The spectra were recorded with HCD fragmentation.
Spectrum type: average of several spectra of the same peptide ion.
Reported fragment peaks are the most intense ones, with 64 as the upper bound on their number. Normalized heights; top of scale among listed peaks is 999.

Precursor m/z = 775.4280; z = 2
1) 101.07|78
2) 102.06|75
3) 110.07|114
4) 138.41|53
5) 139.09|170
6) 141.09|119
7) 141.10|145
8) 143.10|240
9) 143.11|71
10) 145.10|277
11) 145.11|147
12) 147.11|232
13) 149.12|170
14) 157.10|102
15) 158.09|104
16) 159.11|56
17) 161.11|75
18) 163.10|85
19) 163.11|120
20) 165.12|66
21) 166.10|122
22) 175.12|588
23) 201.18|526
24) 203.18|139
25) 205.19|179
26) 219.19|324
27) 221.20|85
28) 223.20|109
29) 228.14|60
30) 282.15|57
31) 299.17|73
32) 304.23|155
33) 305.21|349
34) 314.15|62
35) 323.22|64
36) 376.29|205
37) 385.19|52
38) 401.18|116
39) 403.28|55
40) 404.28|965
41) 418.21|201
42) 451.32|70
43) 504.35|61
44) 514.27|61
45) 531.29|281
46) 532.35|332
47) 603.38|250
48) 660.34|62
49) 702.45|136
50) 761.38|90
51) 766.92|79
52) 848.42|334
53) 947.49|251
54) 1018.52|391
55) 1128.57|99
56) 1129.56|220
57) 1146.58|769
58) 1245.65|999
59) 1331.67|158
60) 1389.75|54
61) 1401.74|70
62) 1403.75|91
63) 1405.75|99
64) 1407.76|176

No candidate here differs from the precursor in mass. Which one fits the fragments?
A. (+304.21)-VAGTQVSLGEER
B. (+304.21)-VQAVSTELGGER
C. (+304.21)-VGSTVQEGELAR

B, sequence (+304.21)-VQAVSTELGGER. Number of matched b and y ions: 5 for A, 13 for B and 3 for C.

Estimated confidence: confident
Interpreted peaks: 101.07 (immonium Q), 102.06 (immonium E), 158.09 (y1-NH3+), 175.12 (y1+), 228.14 (internal LGG), 299.17 (internal QAV), 305.21 (cleaved tag), 376.29 (a1+), 401.18 (y4-NH3+), 404.28 (b1+), 418.21 (y4+), 504.35 (a2+), 514.27 (y5-NH3+), 531.29 (y5+), 532.35 (b2+), 603.38 (b3+), 660.34 (y6+), 702.45 (b4+), 761.38 (y7+), 766.92 (precursor-NH3++), 848.42 (y8+), 947.49 (y9+), 1018.52 (y10+), 1128.57 (y11-H2O+), 1129.56 (y11-NH3+), 1146.58 (y11+)